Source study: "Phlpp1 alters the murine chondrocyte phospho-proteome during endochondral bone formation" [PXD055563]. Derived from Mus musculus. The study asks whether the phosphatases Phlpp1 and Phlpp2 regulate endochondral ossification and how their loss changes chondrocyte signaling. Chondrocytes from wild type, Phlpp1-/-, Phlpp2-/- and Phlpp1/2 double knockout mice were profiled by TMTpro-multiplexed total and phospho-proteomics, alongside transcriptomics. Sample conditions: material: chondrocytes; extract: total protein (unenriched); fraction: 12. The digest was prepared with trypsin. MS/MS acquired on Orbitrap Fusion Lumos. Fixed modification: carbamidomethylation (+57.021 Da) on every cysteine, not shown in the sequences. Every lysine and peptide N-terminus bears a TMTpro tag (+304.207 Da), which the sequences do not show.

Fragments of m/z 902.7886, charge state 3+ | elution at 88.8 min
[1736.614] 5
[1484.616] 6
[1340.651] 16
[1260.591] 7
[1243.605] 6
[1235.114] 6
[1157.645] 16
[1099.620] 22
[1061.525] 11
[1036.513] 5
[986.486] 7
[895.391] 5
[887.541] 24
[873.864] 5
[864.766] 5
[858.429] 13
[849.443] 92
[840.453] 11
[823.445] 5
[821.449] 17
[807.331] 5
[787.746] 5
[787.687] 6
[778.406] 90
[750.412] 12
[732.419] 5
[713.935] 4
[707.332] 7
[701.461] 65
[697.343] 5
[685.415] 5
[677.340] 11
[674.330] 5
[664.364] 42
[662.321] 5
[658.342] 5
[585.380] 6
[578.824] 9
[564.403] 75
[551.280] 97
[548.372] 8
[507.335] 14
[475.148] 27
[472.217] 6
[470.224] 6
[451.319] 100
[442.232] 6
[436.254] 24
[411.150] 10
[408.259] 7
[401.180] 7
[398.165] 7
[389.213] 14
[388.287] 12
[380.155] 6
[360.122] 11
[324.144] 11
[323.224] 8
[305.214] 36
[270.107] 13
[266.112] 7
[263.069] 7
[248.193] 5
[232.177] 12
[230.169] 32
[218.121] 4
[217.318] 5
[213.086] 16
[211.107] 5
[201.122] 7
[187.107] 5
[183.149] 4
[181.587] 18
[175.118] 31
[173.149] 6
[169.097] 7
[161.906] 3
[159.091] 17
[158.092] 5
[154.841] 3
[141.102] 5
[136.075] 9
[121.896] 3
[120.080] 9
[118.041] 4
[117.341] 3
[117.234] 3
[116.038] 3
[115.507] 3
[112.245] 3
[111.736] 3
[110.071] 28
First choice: MDINAPDM[Oxidation]DVQGPDWHLK - 99%
Monoisotopic mass: 2705.3439 Da; Precursor mass error: +0.0 ppm; Bond coverage: 12 of 17; Protein: AHNAK nucleoprotein (Ahnak, E9Q616); Protein's organism: Mus musculus
Interpreted peaks: imm H at 110.071, AP-CO internal at 141.102, imm W at 159.091, AP internal at 169.097, PD internal at 213.086, DM[Oxidation] internal at 263.069, GPD internal at 270.107, intact tag at 305.214, WH internal at 324.144, PDM[Oxidation] internal at 360.122, NAPD internal at 398.165, a1 at 408.259, b1 at 436.254, y1 at 451.319, PDM[Oxidation]D internal at 475.148, b2 at 551.280, y2 at 564.403, y7++ at 578.824, b3 at 664.364, y3 at 701.461, a4 at 750.412, b4 at 778.406, a5 at 821.449, b5 at 849.443, y4 at 887.541, b7 at 1061.525, y6 at 1099.620